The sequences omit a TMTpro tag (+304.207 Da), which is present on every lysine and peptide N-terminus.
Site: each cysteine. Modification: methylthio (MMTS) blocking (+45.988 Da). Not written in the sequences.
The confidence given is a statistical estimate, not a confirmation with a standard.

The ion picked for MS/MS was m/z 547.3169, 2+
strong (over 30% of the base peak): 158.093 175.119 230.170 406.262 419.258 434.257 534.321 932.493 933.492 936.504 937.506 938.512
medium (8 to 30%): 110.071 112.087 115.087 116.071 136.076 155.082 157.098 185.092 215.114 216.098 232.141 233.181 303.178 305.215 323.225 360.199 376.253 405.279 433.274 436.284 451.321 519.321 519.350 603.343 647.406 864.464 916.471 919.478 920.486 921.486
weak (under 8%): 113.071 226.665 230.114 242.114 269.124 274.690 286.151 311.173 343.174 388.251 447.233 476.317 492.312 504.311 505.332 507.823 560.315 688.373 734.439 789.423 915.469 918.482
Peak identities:
  175.119 y1
  232.141 y2
  360.199 y3
  447.233 y4
  560.315 y5
  688.373 y6
  406.262 b1
  534.321 b2
  647.406 b3
  734.439 b4
  158.093 y1-NH3
  215.114 y2-NH3
  343.174 y3-NH3
  112.087 imm(R-NH3)
  305.215 tag ion
Sequences that fit:
  TQLSQGR [99%]
Molecular formula: C39[13C]7H81N13[15N]2O15; Calculated monoisotopic mass: 1092.6212 Da; Precursor mass error: -1.8 ppm; Matched intensity: 25%; Cleavages seen: 6 of 6; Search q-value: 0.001; Source protein: Protein LSM14 homolog A (LSM14A, Q8ND56); Species: Homo sapiens; Neutral mass: 1092.619 Da; Residues whose order the peaks leave open: none

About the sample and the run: The origin of the sample is Homo sapiens. Cleaved with trypsin. Fragmentation was carried out by HCD, with Orbitrap Exploris 480 as the instrument.